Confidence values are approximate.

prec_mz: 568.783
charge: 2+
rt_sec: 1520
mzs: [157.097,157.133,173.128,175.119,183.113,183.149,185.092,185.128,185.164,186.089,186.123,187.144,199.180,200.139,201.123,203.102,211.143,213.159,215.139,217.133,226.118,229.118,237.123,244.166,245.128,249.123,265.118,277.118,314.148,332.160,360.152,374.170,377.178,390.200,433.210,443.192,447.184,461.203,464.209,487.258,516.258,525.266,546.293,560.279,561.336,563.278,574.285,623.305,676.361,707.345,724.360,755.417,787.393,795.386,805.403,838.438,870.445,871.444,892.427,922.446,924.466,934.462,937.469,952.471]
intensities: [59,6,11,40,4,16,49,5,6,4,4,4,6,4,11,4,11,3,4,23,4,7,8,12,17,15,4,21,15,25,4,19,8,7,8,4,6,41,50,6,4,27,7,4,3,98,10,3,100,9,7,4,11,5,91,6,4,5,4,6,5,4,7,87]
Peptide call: SPFEIVSSDR
Confidence in the match: high, 99%
Chemical formula: C49H77N13O18 | Explained intensity: 81% | Bond coverage: 8 of 9 | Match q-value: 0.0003 | Residues whose order the peaks leave open: S8-D9
Peak identities: 157.097 [a2]; 175.119 [y1]; 185.092 [b2]; 185.164 [int IV-CO]; 213.159 [int IV]; 217.133 [int PF-CO]; 245.128 [int PF]; 249.123 [int FE-CO]; 277.118 [int FE]; 314.148 [b3-H2O]; 332.160 [b3]; 360.152 [y3-NH3]; 374.170 [int PFE]; 377.178 [y3]; 390.200 [int FEI]; 433.210 [a4]; 443.192 [b4-H2O]; 447.184 [y4-NH3]; 461.203 [b4]; 464.209 [y4]; 487.258 [int PFEI]; 516.258 [y9-H2O++]; 525.266 [y9++]; 546.293 [a5]; 563.278 [y5]; 574.285 [b5]; 676.361 [y6]; 787.393 [y7-H2O]; 805.403 [y7]; 934.462 [y8-H2O]; 952.471 [y8]

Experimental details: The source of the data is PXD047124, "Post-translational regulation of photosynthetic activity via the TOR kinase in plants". The biological material was derived from Nicotiana benthamiana. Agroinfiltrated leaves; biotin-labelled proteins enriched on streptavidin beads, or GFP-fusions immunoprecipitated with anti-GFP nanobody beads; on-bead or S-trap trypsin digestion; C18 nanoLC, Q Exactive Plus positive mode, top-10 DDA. The sample: material: leaf; treatment: biotin labelling; time: 30 min; extract: streptavidin enrichment of biotinylated proteins. Peptides were produced with trypsin as the protease. Peptides were fragmented with HCD.